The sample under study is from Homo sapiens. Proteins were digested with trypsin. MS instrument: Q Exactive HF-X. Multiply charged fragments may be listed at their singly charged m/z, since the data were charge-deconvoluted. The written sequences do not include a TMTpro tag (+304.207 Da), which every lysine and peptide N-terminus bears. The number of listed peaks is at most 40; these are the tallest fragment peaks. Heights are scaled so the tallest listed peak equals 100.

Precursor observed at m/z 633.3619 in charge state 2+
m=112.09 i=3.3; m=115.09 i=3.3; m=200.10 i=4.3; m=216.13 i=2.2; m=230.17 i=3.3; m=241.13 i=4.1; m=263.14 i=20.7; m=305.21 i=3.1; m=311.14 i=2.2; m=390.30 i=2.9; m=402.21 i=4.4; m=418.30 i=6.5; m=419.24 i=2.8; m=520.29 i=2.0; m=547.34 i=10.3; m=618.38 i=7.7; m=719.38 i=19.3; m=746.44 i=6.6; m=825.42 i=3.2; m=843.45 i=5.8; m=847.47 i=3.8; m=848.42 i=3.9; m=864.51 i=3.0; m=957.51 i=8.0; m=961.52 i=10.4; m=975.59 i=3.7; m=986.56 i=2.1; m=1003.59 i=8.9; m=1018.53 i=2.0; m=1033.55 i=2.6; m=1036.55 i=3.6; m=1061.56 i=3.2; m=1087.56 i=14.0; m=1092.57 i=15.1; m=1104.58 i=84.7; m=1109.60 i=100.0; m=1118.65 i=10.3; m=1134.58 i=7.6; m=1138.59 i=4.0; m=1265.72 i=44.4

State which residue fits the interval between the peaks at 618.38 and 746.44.
Gap of 128.06 observed, consistent with residue mass 128.06 for glutamine (Q).

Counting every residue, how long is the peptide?
8 residues in total.

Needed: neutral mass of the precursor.
The expression (m/z − 1.00728) × 2 evaluates to 1264.709 Da.

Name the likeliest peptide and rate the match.
LEAQTRPF [99%]

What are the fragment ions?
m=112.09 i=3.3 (imm. R-NH3); m=115.09 i=3.3 (none); m=200.10 i=4.3 (none); m=216.13 i=2.2 (none); m=230.17 i=3.3 (none); m=241.13 i=4.1 (none); m=263.14 i=20.7 (y2); m=305.21 i=3.1 (cleaved tag); m=311.14 i=2.2 (none); m=390.30 i=2.9 (a1); m=402.21 i=4.4 (y3-NH3); m=418.30 i=6.5 (b1); m=419.24 i=2.8 (y3); m=520.29 i=2.0 (y4); m=547.34 i=10.3 (b2); m=618.38 i=7.7 (b3); m=719.38 i=19.3 (y6); m=746.44 i=6.6 (b4); m=825.42 i=3.2 (none); m=843.45 i=5.8 (none); m=847.47 i=3.8 (none); m=848.42 i=3.9 (y7); m=864.51 i=3.0 (none); m=957.51 i=8.0 (none); m=961.52 i=10.4 (none); m=975.59 i=3.7 (a6); m=986.56 i=2.1 (b6-NH3); m=1003.59 i=8.9 (b6); m=1018.53 i=2.0 (none); m=1033.55 i=2.6 (none); m=1036.55 i=3.6 (none); m=1061.56 i=3.2 (none); m=1087.56 i=14.0 (none); m=1092.57 i=15.1 (none); m=1104.58 i=84.7 (none); m=1109.60 i=100.0 (none); m=1118.65 i=10.3 (none); m=1134.58 i=7.6 (none); m=1138.59 i=4.0 (none); m=1265.72 i=44.4 (precursor)

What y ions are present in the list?
y2, y3, y4, y6 and y7.

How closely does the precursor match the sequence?
The calculated m/z comes out at 633.3623, for an error of -0.6 ppm.